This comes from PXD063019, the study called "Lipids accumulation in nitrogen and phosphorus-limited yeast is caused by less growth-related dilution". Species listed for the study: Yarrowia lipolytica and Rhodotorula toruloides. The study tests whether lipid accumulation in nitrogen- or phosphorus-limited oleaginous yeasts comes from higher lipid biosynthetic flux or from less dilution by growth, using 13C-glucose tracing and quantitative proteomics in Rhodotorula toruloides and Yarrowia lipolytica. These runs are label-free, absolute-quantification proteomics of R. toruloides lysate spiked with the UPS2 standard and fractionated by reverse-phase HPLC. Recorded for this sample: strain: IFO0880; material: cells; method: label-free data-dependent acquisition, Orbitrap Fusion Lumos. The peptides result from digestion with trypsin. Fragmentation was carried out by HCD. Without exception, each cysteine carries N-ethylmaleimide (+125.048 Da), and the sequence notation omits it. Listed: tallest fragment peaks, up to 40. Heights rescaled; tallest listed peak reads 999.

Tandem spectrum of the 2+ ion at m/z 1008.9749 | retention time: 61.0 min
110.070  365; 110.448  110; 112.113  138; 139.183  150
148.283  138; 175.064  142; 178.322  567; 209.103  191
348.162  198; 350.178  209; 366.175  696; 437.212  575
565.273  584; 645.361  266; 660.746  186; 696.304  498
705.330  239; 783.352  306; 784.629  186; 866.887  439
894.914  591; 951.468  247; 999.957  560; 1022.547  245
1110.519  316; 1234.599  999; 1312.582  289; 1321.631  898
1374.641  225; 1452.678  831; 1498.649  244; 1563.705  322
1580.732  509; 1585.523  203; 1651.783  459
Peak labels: 645.36 y7 | 1234.60 y12 | 1321.63 y13 +S | 1452.68 y14 +M | 1580.73 y15 +Q | 1651.78 y16 +A | 894.91 y17++ +H | 951.47 y18++ +L | 366.18 b3 +DLH | 437.21 b4 +A | 565.27 b5 +Q | 696.30 b6 +M | 783.35 b7 +S | 1563.71 y15-NH3 | 348.16 b3-H2O | 999.96 p-H2O++ | 209.10 internal HA | 110.07 H immonium
Leading candidate: DLHAQMSPDVYDASAALGR (0.90)
Mods: none | Chemical formula: C85H133N25O30S | Bond coverage: 8 of 18 | Measured neutral mass: 2015.935 Da | Order not fixed by the main ion series: P8-D12, A13-R19